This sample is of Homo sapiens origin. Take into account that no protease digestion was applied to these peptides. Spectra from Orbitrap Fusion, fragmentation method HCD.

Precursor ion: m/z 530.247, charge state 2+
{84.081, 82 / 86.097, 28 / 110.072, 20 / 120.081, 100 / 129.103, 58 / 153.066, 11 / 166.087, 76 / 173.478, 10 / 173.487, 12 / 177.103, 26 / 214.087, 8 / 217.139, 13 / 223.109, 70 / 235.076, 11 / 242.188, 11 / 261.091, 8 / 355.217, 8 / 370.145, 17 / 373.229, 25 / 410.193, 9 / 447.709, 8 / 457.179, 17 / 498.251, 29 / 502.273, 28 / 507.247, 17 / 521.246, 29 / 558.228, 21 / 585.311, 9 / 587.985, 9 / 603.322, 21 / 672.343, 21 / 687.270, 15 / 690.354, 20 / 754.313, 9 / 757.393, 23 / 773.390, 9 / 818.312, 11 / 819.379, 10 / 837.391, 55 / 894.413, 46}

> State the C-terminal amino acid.
Phenylalanine [F].

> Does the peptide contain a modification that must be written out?
The answer is yes: oxidation on M7.

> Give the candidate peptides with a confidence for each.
{"KLMETSM[Oxidation]GF": 0.99}

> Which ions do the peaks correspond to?
K-NH3 immonium (84.081), L/I immonium (86.097), F immonium (120.081), y1 (166.087), y2 (223.109), int. SM[Oxidation] (235.076), b2 (242.188), int. ME (261.091), b3-H2O (355.217), y3 (370.145), b3 (373.229), b7-H2O(2+) (410.193), b8(2+) (447.709), y4 (457.179), p-CH4SO(2+) (498.251), b4 (502.273), p-H2O(2+) (521.246), y5 (558.228), b5-H2O (585.311), b5 (603.322), b6-H2O (672.343), y6 (687.270), b6 (690.354), y7-CH4SO (754.313), b7-CH4SO (773.390), y7 (818.312), b7-H2O (819.379), b7 (837.391), b8 (894.413)